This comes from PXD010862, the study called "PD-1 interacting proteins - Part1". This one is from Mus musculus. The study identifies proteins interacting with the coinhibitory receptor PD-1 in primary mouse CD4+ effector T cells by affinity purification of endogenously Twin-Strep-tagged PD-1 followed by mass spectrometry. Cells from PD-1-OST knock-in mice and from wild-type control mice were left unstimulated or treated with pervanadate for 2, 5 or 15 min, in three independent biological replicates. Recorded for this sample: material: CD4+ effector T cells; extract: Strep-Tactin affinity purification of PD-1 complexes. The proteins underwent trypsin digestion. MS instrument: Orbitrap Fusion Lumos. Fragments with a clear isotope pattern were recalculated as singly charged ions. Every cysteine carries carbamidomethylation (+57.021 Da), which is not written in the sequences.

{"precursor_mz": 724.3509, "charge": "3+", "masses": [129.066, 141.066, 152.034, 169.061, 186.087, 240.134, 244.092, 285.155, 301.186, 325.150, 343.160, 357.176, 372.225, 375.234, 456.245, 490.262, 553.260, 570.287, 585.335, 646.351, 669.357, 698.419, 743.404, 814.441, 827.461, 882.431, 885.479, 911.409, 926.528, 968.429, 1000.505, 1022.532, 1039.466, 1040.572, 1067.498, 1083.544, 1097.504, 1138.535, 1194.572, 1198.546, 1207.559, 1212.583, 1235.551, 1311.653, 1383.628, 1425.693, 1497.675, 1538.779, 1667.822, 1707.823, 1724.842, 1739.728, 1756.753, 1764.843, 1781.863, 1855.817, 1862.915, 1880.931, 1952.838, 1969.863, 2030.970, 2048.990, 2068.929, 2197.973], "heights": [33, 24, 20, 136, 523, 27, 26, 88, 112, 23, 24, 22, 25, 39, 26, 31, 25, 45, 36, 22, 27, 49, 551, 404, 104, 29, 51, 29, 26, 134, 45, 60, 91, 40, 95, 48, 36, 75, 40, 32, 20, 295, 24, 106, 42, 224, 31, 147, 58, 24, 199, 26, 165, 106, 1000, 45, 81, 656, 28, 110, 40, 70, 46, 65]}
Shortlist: no peptide assigned
Measured neutral mass: 2170.031 Da